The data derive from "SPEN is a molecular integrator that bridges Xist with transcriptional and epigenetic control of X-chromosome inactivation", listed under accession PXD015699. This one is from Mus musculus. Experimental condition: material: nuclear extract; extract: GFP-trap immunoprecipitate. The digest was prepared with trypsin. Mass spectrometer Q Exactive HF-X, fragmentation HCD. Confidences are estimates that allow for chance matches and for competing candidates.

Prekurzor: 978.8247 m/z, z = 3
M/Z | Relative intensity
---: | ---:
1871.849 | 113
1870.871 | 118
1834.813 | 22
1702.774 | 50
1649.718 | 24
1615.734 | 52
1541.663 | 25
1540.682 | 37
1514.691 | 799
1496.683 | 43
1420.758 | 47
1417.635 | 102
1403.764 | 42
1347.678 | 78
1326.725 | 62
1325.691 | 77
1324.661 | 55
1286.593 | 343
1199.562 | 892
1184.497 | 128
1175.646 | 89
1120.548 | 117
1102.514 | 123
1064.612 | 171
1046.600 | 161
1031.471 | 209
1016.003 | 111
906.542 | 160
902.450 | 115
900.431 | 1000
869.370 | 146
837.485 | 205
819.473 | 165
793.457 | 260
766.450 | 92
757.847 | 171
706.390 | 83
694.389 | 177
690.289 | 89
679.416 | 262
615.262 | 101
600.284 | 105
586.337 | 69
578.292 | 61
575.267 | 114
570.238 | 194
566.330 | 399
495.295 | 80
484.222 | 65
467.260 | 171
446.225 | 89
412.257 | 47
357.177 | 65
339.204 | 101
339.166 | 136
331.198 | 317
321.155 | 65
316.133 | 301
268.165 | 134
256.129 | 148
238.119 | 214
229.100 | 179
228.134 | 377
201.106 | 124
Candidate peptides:
  VQPGIAGAVISAPASTPMSPAMPLDEDPSK (0.99)
Modifications: none
Chemical formula: C127H208N32O43S2
Calculated monoisotopic mass: 2933.4514 Da
Explained intensity: 77%
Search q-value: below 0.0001
Neutral mass: 2933.452 Da
Order not fixed by the main ion series: V1-Q2, P3-I5, G7-A8, S11-A12, P13-A14, P23-L24, P28-K30
Marked peaks:
internal PM-CO: 201.106
b2: 228.134
internal PM: 229.100
internal SAP-H2O: 238.119
internal SAP: 256.129
internal PGI: 268.165
internal PMS: 316.133
y3: 331.198
internal PGIA: 339.204
internal PAST: 357.177
y4: 446.225
internal PGIAGA: 467.260
internal PMSPA: 484.222
b5: 495.295
b6: 566.330
internal PLDED: 570.238
y5: 575.267
y11++: 600.284
internal PMSPAM: 615.262
y6: 690.289
b8: 694.389
y14++: 757.847
b9: 793.457
y8: 900.431
b10: 906.542
y9: 1031.471
b12-H2O: 1046.600
b12: 1064.612
y10: 1102.514
y11: 1199.562
y12: 1286.593
b16-NH3: 1403.764
y13: 1417.635
y14-H2O: 1496.683
y14: 1514.691
y15: 1615.734
y16: 1702.774
y18: 1870.871